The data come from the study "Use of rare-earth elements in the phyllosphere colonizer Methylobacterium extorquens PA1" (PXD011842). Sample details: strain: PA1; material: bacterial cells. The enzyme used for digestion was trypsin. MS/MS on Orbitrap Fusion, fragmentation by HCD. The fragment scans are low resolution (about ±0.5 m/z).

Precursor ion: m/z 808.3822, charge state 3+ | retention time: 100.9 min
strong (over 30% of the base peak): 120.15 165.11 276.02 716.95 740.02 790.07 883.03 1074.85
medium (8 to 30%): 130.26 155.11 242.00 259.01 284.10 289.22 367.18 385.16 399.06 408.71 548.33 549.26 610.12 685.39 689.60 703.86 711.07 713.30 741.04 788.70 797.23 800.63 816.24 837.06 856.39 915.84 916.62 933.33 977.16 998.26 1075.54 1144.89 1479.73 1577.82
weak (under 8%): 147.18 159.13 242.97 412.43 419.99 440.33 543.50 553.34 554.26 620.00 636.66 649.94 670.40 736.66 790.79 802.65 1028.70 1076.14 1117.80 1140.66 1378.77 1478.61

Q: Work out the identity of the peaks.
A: 1074.85 = y20++ | 120.15 = immonium F | 716.95 = y20+++ | 276.02 = b2 | 740.02 = y14++ | 933.33 = y17++ | 548.33 = y6 | 689.60 = y13++ or b12-H2O++ | 289.22 = y3 | 685.39 = y7 | 1577.82 = y15 | 408.71 = y8++ | 159.13 = immonium W | 1478.61 = y14 | 1028.70 = y10 | 802.65 = parent-H2O+++

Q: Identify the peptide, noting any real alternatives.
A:
* FQPGETWVTFSDLVMHGAMGGR (prob. 0.99)

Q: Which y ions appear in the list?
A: y3, y6, y7, y8, y10, y14, y15, y17 and y20.